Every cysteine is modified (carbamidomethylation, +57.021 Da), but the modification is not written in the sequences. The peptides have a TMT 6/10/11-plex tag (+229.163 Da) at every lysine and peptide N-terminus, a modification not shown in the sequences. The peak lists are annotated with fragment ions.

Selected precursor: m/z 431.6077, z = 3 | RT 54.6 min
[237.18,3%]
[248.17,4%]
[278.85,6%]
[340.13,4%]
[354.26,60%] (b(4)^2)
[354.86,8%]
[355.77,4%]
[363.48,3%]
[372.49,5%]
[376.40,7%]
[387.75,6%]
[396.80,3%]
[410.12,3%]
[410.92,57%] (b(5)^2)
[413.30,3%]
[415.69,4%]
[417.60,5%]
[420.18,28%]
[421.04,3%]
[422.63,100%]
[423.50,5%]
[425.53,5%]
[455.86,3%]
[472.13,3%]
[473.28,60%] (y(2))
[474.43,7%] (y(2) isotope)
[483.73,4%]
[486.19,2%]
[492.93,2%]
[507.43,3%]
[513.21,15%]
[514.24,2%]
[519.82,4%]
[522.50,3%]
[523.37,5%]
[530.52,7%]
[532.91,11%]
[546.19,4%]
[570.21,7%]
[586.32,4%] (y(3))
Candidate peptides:
- SSRFLPK - low, 60%
- something else - low, 40%
Observed mass: 1291.801 Da

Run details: The sample derives from Homo sapiens. Recorded for this sample: material: bronchoalveolar lavage fluid supernatant; mixed groups: active TB pretreatment and end of treatment in one TMT set; extract: albumin and IgG depleted, C18 StageTip fractionated peptides; fraction: fraction 8. The enzyme used for digestion was trypsin. The instrument in this experiment was Orbitrap Fusion Lumos; ions were fragmented by CID. Fragment tolerance: 0.5 m/z.